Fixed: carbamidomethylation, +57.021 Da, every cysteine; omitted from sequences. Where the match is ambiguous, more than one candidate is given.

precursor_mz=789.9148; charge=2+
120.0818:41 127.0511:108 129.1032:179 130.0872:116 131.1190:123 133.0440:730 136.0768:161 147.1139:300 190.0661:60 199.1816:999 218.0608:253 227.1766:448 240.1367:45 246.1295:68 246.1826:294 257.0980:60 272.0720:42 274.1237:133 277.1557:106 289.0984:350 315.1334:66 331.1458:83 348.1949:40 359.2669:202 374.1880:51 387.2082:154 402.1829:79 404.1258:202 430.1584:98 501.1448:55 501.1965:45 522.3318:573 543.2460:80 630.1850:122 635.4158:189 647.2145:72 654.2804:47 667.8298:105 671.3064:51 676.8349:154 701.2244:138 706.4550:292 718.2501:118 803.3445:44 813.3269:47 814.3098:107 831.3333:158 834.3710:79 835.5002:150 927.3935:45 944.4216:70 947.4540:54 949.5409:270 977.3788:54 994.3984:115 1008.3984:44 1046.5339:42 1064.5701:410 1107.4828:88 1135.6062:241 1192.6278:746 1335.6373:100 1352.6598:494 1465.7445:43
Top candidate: ILCGADNEAIYLVK
Certainty: very strong
Lower-ranked matches: none in contention
Theoretical neutral mass: 1577.8123 Da; Precursor error: +1.7 ppm; Intensity explained: 82%; Bond coverage: 13 of 13; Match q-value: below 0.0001; Species: Trichoplusia ni; Order not shown by the fragments: none
Fragment ions:
120.0818 41 ?
127.0511 108 ?
129.1032 179 y1-H2O
130.0872 116 y1-NH3
131.1190 123 ?
133.0440 730 immonium C(cam)
136.0768 161 immonium Y
147.1139 300 y1
190.0661 60 int. CG-CO
199.1816 999 a2
218.0608 253 int. CG
227.1766 448 b2
240.1367 45 ?
246.1295 68 int. LC-CO
246.1826 294 y2
257.0980 60 ?
272.0720 42 ?
274.1237 133 int. LC
277.1557 106 int. IY
289.0984 350 int. CGA
315.1334 66 int. NEA
331.1458 83 int. LCG
348.1949 40 int. AIY
359.2669 202 y3
374.1880 51 ?
387.2082 154 b3
402.1829 79 int. LCGA
404.1258 202 int. CGAD
430.1584 98 int. ADNE
501.1448 55 ?
501.1965 45 ?
522.3318 573 y4
543.2460 80 ?
630.1850 122 ?
635.4158 189 y5
647.2145 72 ?
654.2804 47 ?
667.8298 105 y12-H2O++
671.3064 51 ?
676.8349 154 y12++
701.2244 138 ?
706.4550 292 y6
718.2501 118 ?
803.3445 44 ?
813.3269 47 ?
814.3098 107 ?
831.3333 158 ?
834.3710 79 ?
835.5002 150 y7
927.3935 45 b9-NH3
944.4216 70 b9
947.4540 54 ?
949.5409 270 y8
977.3788 54 ?
994.3984 115 ?
1008.3984 44 ?
1046.5339 42 ?
1064.5701 410 y9
1107.4828 88 ?
1135.6062 241 y10
1192.6278 746 y11
1335.6373 100 y12-NH3
1352.6598 494 y12
1465.7445 43 y13

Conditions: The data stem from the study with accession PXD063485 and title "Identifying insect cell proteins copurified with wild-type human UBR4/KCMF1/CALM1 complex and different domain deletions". Organism(s): Trichoplusia ni. Conditions of this sample: strain: High Five cells; material: purified recombinant human UBR4/KCMF1/CALM1 complex with copurified insect proteins; extract: HisTrap affinity and size-exclusion purification. Protease used: trypsin. Instrument used: Orbitrap Exploris 480. Fragmentation used: HCD.